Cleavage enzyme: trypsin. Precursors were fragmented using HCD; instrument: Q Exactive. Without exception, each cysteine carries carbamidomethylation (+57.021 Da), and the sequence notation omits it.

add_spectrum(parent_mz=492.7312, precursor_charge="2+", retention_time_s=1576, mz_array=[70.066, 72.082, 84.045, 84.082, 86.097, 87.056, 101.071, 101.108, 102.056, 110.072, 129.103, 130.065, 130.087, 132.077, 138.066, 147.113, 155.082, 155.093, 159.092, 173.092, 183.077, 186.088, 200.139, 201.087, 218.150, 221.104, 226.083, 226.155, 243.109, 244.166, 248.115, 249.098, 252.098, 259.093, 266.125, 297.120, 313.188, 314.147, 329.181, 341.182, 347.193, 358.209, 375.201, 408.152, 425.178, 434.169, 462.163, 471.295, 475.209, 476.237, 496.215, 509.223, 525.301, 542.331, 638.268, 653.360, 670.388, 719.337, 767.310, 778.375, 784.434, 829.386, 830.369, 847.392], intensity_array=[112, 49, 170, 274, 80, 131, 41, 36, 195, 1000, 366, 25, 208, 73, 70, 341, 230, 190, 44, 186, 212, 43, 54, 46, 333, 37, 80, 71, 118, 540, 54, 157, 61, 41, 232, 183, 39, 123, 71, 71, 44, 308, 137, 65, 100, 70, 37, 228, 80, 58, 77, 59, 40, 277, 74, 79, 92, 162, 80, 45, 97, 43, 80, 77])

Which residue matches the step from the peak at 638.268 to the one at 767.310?
They sit 129.042 apart, and that matches glutamate (E) (residue mass 129.043).

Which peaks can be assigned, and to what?
y1 at 147.113 | y2 at 218.150 | y3 at 347.193 | y4 at 476.237 | y6 at 719.337 | y7 at 847.392 | b2 at 266.125 | b4 at 509.223 | b5 at 638.268 | b6 at 767.310 | y1-H2O at 129.103 | y1-NH3 at 130.087 | y2-H2O at 200.139 | y3-H2O at 329.181 | y7-H2O at 829.386 | y7-NH3 at 830.369 | b2-H2O at 248.115 | b2-NH3 at 249.098 | imm(E-H2O) at 84.045 | imm(K-NH3) at 84.082 | imm(Q) at 101.071 | imm(K) at 101.108 | imm(E) at 102.056 | imm(H) at 110.072 | imm(W) at 159.092

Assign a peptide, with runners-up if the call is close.
HQGWEEAK
Certainty: almost certain, 99%

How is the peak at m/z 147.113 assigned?
What appears at m/z 147.113 is y1, namely the last residue (K), charge 1+.

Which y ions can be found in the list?
y1, y2, y3, y4, y6 and y7.

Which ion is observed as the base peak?
m/z 110.072 is identified as imm(H), representing the immonium ion of histidine.